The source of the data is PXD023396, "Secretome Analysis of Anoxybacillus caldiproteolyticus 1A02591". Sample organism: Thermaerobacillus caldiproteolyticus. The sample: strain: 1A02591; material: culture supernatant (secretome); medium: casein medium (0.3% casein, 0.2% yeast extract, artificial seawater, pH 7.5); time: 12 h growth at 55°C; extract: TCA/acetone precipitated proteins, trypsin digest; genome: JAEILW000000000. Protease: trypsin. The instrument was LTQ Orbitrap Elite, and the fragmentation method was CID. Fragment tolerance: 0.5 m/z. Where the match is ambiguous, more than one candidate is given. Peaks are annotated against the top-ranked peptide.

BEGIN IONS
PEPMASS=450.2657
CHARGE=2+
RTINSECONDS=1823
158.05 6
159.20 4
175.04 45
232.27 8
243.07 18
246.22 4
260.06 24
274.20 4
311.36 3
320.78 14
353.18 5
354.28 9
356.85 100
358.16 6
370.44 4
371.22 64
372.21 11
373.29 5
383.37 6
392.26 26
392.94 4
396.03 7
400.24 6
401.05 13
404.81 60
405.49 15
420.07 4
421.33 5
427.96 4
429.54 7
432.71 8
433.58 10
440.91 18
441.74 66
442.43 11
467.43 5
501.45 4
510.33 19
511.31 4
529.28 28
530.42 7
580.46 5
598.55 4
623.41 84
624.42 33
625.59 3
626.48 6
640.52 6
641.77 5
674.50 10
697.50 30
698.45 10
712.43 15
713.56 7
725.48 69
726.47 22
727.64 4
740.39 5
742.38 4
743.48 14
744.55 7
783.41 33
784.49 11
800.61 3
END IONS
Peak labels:
y1 +R	175.04
y2 +V	274.20
y3 +P	371.22
y5 +LR	640.52
y5 2+	320.78
y6 2+ +C[Carbamidomethyl]	401.05
b2 +VC[Carbamidomethyl]	260.06
b4 +LR	529.28
b6 +PV	725.48
y1-NH3	158.05
y3-H2O	353.18
y4-NH3	510.33
y5-NH3	623.41
y6-NH3	783.41
b2-NH3	243.07
y3-NH3 or b6-H2O 2+	354.28
precursor-H2O 2+	441.74
y3 M+1	372.21
b4 M+1	530.42
y5-NH3 M+1	624.42
b6 M+1	726.47
y6-NH3 M+1	784.49
Proposed sequence: VC[Carbamidomethyl]LRPVR, 0.99
Error: -0.3 ppm
Cleavages seen: 5 of 6
From protein: Isocitrate dehydrogenase [NADP] (HNR31_000536, A0A7V9Z4B3)
Residues: 117-123
Species: Thermaerobacillus caldiproteolyticus
Termini: one end was not made by the enzyme
Residues whose order the peaks leave open: L3-R4